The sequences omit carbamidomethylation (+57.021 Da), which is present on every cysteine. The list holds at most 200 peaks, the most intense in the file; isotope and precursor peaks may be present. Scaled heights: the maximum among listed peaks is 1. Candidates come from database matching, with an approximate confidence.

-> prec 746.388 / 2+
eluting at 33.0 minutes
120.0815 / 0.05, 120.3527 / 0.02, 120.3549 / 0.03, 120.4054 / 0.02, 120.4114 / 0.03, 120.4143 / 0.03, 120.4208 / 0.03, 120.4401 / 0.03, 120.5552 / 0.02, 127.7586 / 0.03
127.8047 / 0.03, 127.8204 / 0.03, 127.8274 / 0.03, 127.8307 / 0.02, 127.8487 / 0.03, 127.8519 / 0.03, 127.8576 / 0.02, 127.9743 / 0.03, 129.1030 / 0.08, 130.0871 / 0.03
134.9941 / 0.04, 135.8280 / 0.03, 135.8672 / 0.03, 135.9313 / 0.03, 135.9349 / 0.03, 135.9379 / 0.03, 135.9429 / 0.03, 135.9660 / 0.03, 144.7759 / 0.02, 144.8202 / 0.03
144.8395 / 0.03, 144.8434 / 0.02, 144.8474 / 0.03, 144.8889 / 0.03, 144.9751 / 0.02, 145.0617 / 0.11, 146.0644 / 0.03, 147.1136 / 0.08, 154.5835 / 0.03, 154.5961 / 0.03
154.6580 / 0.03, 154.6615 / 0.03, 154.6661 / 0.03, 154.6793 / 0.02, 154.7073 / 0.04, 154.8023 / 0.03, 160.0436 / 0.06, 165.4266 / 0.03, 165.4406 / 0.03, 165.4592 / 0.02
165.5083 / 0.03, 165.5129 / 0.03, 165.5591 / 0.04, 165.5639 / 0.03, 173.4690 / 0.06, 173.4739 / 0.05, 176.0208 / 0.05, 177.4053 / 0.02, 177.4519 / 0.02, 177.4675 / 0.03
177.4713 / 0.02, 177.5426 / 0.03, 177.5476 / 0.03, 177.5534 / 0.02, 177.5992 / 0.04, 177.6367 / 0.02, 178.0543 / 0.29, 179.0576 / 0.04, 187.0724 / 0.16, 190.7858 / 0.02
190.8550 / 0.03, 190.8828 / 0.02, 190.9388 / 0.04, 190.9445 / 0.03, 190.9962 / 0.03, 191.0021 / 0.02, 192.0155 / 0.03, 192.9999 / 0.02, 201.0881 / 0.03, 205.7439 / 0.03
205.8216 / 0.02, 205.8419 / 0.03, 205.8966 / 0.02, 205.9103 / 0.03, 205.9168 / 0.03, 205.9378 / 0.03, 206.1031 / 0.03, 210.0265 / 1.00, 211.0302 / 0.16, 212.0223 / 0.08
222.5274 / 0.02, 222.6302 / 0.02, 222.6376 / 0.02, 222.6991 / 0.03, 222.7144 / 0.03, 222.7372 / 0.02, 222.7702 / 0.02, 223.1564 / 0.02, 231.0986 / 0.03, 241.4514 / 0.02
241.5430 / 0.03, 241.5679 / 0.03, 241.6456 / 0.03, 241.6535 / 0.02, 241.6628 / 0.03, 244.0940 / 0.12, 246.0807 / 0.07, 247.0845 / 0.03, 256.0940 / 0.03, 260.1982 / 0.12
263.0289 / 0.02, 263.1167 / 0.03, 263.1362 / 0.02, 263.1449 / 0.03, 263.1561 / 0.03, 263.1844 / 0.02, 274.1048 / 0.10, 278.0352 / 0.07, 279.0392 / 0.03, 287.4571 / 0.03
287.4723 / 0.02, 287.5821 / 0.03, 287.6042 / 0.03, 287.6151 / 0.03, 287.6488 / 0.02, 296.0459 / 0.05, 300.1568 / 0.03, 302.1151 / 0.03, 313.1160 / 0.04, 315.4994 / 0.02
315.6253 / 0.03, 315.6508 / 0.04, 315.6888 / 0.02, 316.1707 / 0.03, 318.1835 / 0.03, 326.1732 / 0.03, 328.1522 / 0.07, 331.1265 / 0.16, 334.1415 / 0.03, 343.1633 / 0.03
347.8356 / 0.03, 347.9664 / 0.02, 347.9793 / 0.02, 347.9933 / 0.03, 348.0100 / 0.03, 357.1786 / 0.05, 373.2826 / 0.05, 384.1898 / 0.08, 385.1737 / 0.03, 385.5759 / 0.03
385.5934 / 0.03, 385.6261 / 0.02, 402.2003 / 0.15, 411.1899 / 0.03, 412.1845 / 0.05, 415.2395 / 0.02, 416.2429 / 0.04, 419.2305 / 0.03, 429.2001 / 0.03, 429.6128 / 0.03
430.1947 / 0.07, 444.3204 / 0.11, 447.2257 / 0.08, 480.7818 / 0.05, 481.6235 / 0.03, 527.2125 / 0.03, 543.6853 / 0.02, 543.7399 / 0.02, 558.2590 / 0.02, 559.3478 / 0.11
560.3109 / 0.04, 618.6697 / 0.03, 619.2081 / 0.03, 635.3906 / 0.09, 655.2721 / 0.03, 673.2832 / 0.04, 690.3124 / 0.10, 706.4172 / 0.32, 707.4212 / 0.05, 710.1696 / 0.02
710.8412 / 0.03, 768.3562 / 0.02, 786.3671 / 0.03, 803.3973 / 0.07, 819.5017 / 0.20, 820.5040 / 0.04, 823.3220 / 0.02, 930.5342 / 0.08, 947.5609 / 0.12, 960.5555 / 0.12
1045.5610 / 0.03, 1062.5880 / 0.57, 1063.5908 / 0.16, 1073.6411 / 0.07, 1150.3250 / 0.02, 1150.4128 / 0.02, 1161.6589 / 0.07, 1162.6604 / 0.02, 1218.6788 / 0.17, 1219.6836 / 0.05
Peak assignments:
m/z 147.1136: y1 +K
m/z 260.1982: y2 +I
m/z 373.2826: y3 +I
m/z 444.3204: y4 +A
m/z 559.3478: y5 +D
m/z 706.4172: y6 +F
m/z 819.5017: y7 +I
m/z 947.5609: y8 +Q
m/z 1062.5880: y9 +D
m/z 1161.6589: y10 +V
m/z 1218.6788: y11 +G
m/z 145.0617: b2 +SG
m/z 274.1048: b3 +E
m/z 331.1265: b4 +G
m/z 430.1947: b5 +V
m/z 673.2832: b7 +DQ
m/z 786.3671: b8 +I
m/z 129.1030: y1-H2O
m/z 130.0871: y1-NH3
m/z 930.5342: y8-NH3
m/z 1045.5610: y9-NH3
m/z 256.0940: b3-H2O
m/z 313.1160: b4-H2O
m/z 412.1845: b5-H2O
m/z 527.2125: b6-H2O
m/z 655.2721: b7-H2O
m/z 768.3562: b8-H2O
m/z 402.2003: a5
m/z 244.0940: int GEG
m/z 300.1568: int DAI
m/z 334.1415: int FDA
m/z 343.1633: int VDQ
m/z 357.1786: int DQI
m/z 447.2257: int IFDA
m/z 120.0815: immonium F
m/z 146.0644: b2 iso1
m/z 707.4212: y6 iso1
m/z 820.5040: y7 iso1
m/z 1063.5908: y9 iso1
m/z 1162.6604: y10 iso1
m/z 1219.6836: y11 iso1
Interpretation: SGEGVDQIFDAIIK
Match confidence: 0.99
Mods: none
Molecular formula: C66H106N16O23
Matched intensity: 36%
Backbone bonds with an ion: 12 of 13
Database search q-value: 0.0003
Source protein: Elongation factor 4 (lepA, A0A2C9CAJ3)
Protein positions: 166-179
Measured neutral mass: 1490.761 Da
Residues whose order the peaks leave open: S1-G2

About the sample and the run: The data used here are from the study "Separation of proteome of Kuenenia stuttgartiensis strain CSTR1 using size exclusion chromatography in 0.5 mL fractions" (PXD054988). The origin of the sample is Candidatus Kuenenia stuttgartensis. Conditions of this sample: run type: fraction series; strain: CSTR1; material: cell extract; extract: size exclusion fraction F3 (0.5 mL); fraction: F3. The proteins underwent trypsin digestion. The fragmentation method was HCD, and the measurements were made on Orbitrap Fusion.